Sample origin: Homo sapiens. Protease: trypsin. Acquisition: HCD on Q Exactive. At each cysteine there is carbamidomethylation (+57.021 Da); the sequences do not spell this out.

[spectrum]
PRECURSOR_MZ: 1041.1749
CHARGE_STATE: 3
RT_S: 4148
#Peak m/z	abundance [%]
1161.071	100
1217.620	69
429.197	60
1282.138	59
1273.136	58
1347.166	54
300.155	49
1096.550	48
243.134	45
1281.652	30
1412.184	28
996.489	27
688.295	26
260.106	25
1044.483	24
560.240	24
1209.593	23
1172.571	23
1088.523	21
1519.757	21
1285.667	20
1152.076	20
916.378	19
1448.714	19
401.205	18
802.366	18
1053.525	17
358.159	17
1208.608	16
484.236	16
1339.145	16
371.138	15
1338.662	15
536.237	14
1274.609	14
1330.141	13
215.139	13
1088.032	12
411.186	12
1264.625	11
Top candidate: ADLEMQIESLTEELAYLKKNHEEEMK 0.99
Modifications: none
Formula: C134H217N33O48S2
Theoretical neutral mass: 3120.4995 Da
Error: +1.1 ppm
Matched intensity: 78%
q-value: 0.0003
Protein's organism: Homo sapiens
Precursor neutral mass: 3120.503 Da
Fragment assignments:
215.139 internal LT
243.134 internal LE
260.106 y(4)-NH3^2
300.155 b(3)
358.159 internal DLE
401.205 a(4)
411.186 b(4)-H2O
429.197 b(4)
536.237 y(4)
560.240 b(5)
688.295 b(6)
916.378 y(7)
996.489 y(16)^2
1044.483 y(8)
1088.032 y(18)-NH3^2
1096.550 y(18)^2
1152.076 b(20)-NH3^2
1161.071 y(19)^2
1172.571 y(9)
1208.608 y(20)-H2O^2
1217.620 y(20)^2
1273.136 y(21)-NH3^2
1281.652 y(21)^2
1285.667 y(10)
1338.662 y(22)-NH3^2
1347.166 y(22)^2
1448.714 y(11)
1519.757 y(12)